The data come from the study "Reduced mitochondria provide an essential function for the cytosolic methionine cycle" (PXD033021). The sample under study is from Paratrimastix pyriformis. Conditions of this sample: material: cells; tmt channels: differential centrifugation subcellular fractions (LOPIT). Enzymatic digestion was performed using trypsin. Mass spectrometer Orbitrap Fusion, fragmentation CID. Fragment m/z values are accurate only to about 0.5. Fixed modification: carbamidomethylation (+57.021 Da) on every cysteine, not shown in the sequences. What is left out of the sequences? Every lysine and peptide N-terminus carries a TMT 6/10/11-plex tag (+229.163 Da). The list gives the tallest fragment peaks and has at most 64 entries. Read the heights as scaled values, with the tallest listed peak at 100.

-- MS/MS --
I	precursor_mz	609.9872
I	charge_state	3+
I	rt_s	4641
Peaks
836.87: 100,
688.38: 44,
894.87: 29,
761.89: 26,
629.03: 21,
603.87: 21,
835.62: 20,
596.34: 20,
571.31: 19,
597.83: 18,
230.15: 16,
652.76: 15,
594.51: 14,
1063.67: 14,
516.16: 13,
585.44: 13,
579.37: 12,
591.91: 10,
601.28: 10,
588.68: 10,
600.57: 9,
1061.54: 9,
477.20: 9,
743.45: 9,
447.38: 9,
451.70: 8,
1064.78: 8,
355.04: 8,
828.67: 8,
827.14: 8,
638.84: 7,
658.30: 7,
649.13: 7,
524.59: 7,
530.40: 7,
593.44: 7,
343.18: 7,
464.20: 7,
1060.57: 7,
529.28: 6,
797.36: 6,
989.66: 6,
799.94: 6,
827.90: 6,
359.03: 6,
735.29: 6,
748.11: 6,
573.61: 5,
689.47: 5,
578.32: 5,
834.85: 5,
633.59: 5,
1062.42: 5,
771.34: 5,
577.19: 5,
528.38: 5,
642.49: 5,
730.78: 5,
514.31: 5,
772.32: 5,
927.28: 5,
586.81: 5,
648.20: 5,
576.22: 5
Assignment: EKGEECLAFMR (0.99)
Modified residues: only the fixed ones
Elemental formula: C73[13C]8H132N18[15N]2O23S2
Theoretical neutral mass: 1826.9425 Da
Precursor error: -1.5 ppm
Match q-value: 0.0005
Protein: N-acetyl-D-glucosamine kinase (PAPYR_4135, A0ABQ8UMP5)
Position in protein: 930-940
Stretches of unproven order: K2-G3, A8-F9, M10-R11
Interpreted peaks:
* 451.70 = b4++
* 516.16 = b5++
* 528.38 = y8++
* 596.34 = b6++
* 652.76 = b7++
* 688.38 = b8++ or a2
* 735.29 = y10++
* 761.89 = b9++
* 797.36 = y6